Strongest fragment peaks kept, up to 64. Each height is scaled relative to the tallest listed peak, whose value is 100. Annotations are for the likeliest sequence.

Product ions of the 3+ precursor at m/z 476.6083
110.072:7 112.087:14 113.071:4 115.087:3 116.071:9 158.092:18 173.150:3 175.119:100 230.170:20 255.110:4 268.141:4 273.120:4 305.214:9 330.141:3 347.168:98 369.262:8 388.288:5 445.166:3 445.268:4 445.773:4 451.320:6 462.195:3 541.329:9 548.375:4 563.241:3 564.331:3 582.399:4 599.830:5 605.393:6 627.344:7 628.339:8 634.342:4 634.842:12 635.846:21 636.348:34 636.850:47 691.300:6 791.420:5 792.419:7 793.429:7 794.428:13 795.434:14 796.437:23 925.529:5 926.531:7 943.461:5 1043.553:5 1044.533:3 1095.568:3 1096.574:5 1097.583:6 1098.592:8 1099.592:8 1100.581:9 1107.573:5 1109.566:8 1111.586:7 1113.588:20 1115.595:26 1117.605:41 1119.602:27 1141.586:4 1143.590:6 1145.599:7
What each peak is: y1 = 175.12, y3 = 347.17, y1-NH3 = 158.09, R-NH3 immonium = 112.09, b4^2 = 541.33, cleaved tag = 305.21, b1^2 = 369.26, y6 = 691.30, y5-H2O^2 = 273.12, y3-NH3 = 330.14, y5 = 563.24, y4-NH3 = 445.17, y4 = 462.20
Peptide candidates:
  (+304.21)-K(+304.21)QTDDGR, very low, 35%
  (+304.21)-K(+304.21)QDTDGR, very low, 25%
  (+304.21)-K(+304.21)QDTGDR, very low, 10%
Neutral mass: 1426.803 Da

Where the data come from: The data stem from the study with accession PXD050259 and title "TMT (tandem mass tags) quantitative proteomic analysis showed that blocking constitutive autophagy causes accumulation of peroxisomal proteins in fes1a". This one is from Arabidopsis thaliana. Sample conditions: material: seedlings; medium: MS solid medium. Digestion protease: trypsin. Spectra were acquired by HCD fragmentation; the instrument was Q Exactive HF.